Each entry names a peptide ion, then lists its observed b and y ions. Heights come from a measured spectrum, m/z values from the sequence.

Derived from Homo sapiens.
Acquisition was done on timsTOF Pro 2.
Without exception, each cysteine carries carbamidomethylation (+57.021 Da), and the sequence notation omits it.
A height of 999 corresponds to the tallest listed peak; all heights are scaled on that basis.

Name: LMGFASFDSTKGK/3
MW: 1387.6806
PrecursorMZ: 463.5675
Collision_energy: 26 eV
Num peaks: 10
332.229 599 y3
433.277 999 y4
435.222 720 y8²⁺
470.740 321 y9²⁺
520.309 742 y5
635.336 663 y6
782.404 621 y7
869.436 763 y8
940.473 293 y9
1144.563 557 y11

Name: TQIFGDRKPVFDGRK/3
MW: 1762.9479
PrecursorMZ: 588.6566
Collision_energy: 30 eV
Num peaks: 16
230.114 344 b2
343.198 382 b3
360.235 531 y3
473.777 579 y8²⁺
490.266 411 b4
551.828 650 y9²⁺
622.331 115 y5
637.852 531 y11²⁺
702.867 425 b12²⁺
711.386 516 y12²⁺
731.378 583 b13²⁺
767.928 999 y13²⁺
818.452 583 y7
831.957 330 y14²⁺
946.510 507 b8
946.547 315 y8

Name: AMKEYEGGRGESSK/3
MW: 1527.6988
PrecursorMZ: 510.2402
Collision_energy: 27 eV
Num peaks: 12
460.222 273 b4
507.241 530 y5
535.249 212 y10²⁺
599.770 37 y11²⁺
604.772 510 b11²⁺
663.818 999 y12²⁺
691.804 396 b13²⁺
720.363 265 y7
729.338 216 y13²⁺
906.428 359 y9
1069.491 387 y10
1198.533 175 y11

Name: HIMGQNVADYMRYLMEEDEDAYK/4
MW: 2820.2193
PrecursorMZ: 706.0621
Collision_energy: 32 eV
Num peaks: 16
381.213 640 y3
382.191 705 b3
390.695 960 b7²⁺
496.240 327 y4
567.271 999 b5
681.314 868 b6
780.382 366 b7
846.866 738 y13²⁺
846.903 424 b14²⁺
869.352 548 y7
928.398 751 y14²⁺
966.446 450 b9
985.911 333 y15²⁺
998.395 718 y8
1021.430 712 y16²⁺
1129.435 346 y9

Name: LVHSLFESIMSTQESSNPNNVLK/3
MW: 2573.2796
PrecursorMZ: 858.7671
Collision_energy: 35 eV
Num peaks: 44
260.197 755 y2
342.706 841 y6²⁺
359.265 559 y3
413.727 570 b7²⁺
457.243 461 b8²⁺
473.308 711 y4
486.759 49 y9²⁺
513.785 722 b9²⁺
550.335 798 b5
551.280 597 y10²⁺
579.305 815 b10²⁺
587.351 342 y5
615.310 380 y11²⁺
622.821 733 b11²⁺
665.833 793 y12²⁺
673.345 353 b12²⁺
684.404 923 y6
697.403 576 b6
709.350 630 y13²⁺
737.374 375 b13²⁺
774.870 386 y14²⁺
798.447 711 y7
801.895 739 b14²⁺
826.446 472 b7
831.412 907 y15²⁺
845.411 999 b15²⁺
885.479 570 y8
913.478 494 b8
939.449 201 y17²⁺
945.949 467 b17²⁺
972.511 554 y9
1026.562 548 b9
1101.553 809 y10
1108.518 358 b20²⁺
1157.602 478 b10
1158.052 472 b21²⁺
1214.594 640 b22²⁺
1229.612 418 y11
1244.634 54 b11
1330.660 423 y12
1345.682 304 b12
1417.692 364 y13
1473.741 331 b13
1548.732 451 y14

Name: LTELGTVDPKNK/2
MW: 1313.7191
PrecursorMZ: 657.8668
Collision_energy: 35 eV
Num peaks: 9
344.182 426 b3
486.303 999 y4
601.330 308 y5
801.446 454 y7
829.430 36 b8
858.468 300 y8
971.552 430 y9
1100.595 288 y10
1201.642 166 y11

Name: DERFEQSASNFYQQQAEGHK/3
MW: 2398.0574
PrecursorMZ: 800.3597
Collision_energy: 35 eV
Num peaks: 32
399.199 978 y7²⁺
401.178 331 b3
403.177 805 b6²⁺
470.236 755 y4
525.728 783 b9²⁺
541.273 410 y5
544.760 985 y9²⁺
582.749 518 b10²⁺
618.294 985 y10²⁺
656.284 546 b11²⁺
669.331 604 y6
677.289 280 b5
718.831 510 y12²⁺
737.815 870 b12²⁺
754.350 424 y13²⁺
797.390 733 y7
801.845 568 b13²⁺
805.348 453 b6
865.874 899 b14²⁺
892.380 460 b7
925.449 568 y8
926.416 999 y16²⁺
929.903 518 b15²⁺
963.417 877 b8
965.422 568 b16²⁺
1050.449 402 b9
1088.512 589 y9
1126.983 474 b19²⁺
1164.492 481 b10
1311.560 251 b11
1436.655 481 y12
1474.623 388 b12

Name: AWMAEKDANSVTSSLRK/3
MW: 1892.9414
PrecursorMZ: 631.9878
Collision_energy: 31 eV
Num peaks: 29
258.124 313 b2
303.214 529 y2
346.208 330 y6²⁺
389.164 336 b3
416.298 162 y3
439.259 409 y8²⁺
503.330 190 y4
509.227 288 b9²⁺
531.799 369 y10²⁺
552.743 288 b10²⁺
589.244 230 b5
589.312 411 y11²⁺
590.362 579 y5
652.801 258 b12²⁺
653.360 215 y12²⁺
691.410 999 y6
717.339 67 b6
717.881 25 y13²⁺
753.400 675 y14²⁺
790.478 283 y7
818.920 744 y15²⁺
877.510 308 y8
903.403 165 b8
991.553 199 y9
1017.446 204 b9
1062.590 258 y10
1104.478 283 b10
1177.617 106 y11
1203.546 90 b11

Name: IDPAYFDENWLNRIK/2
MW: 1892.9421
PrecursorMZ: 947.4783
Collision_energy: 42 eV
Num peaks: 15
397.208 445 b4
416.298 603 y3
560.271 969 b5
707.340 613 b6
822.367 979 b7
943.547 999 y7
951.409 208 b8
1065.452 682 b9
1072.590 425 y8
1187.617 831 y9
1251.532 564 b10
1334.685 406 y10
1364.616 406 b11
1497.749 475 y11
1665.838 950 y13

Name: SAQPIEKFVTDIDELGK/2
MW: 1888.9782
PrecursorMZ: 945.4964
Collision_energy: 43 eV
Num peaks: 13
287.135 863 b3
317.218 779 y3
497.272 643 b5
626.314 999 b6
754.409 590 b7
890.447 462 y8
989.515 545 y9
1000.546 515 b9
1136.583 401 y10
1216.621 371 b11
1264.678 250 y11
1506.805 431 y13
1603.858 515 y14

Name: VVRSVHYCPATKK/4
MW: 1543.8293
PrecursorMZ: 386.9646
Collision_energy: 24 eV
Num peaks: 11
339.706 719 b6²⁺
376.255 999 y3
421.238 689 b7²⁺
447.293 508 y4
501.253 713 b8²⁺
541.346 386 b5
544.345 783 y5
549.779 678 b9²⁺
585.298 678 b10²⁺
678.405 292 b6
841.468 140 b7

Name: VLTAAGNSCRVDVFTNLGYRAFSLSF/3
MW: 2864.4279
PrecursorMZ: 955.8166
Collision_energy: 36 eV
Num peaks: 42
213.160 465 b2
253.118 999 y2
314.207 630 b3
385.245 529 b4
453.234 529 y4
456.282 417 b5
515.759 716 b10²⁺
600.303 539 y5
622.806 214 b12²⁺
627.346 272 b7
637.830 684 y11²⁺
671.340 267 y6
672.340 641 b13²⁺
714.378 299 b8
745.875 887 b14²⁺
761.888 742 y13²⁺
796.398 609 b15²⁺
827.441 470 y7
853.420 582 b16²⁺
909.962 732 b17²⁺
938.473 844 b18²⁺
990.504 299 y8
1020.004 513 b19²⁺
1030.510 577 b10
1047.526 695 y9
1098.055 246 b20²⁺
1133.573 342 b21²⁺
1160.610 134 y10
1177.073 358 y20²⁺
1205.584 171 y21²⁺
1207.108 753 b22²⁺
1241.103 310 y22²⁺
1244.605 427 b12
1250.624 588 b23²⁺
1274.653 102 y11
1276.621 465 y23²⁺
1307.166 454 b24²⁺
1327.145 310 y24²⁺
1350.682 588 b25²⁺
1383.687 320 y25²⁺
1522.769 705 y13
1591.790 438 b15

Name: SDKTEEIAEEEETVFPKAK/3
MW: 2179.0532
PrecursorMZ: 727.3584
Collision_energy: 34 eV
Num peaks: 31
331.161 636 b3
395.745 56 y7²⁺
443.298 698 y4
524.787 519 y9²⁺
561.251 519 b5
566.754 223 b10²⁺
589.309 636 y10²⁺
590.366 876 y5
653.830 999 y11²⁺
689.348 569 y12²⁺
689.434 458 y6
690.294 391 b6
745.891 279 y13²⁺
746.320 524 b13²⁺
790.482 307 y7
803.378 413 b7
810.412 385 y14²⁺
874.415 385 b8
874.933 486 y15²⁺
919.525 893 y8
925.457 463 y16²⁺
989.504 720 y17²⁺
1003.458 273 b9
1017.481 748 b18²⁺
1048.567 547 y9
1132.500 324 b10
1177.610 419 y10
1261.543 301 b11
1306.652 257 y11
1377.690 112 y12
1590.702 474 b14

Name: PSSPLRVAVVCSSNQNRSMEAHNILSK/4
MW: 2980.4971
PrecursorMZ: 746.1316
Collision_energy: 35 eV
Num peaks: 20
319.685 575 b6²⁺
404.737 848 b8²⁺
454.272 530 b9²⁺
460.313 731 y4
503.806 530 b10²⁺
574.356 368 y5
583.821 368 b11²⁺
700.359 430 y12²⁺
737.430 273 b7
782.452 352 y7
808.468 240 b8
864.926 413 y15²⁺
907.536 424 b9
908.442 999 y16²⁺
970.492 564 b18²⁺
988.457 569 y17²⁺
1006.604 463 b10
1037.991 787 y18²⁺
1100.534 541 b20²⁺
1250.629 151 y22²⁺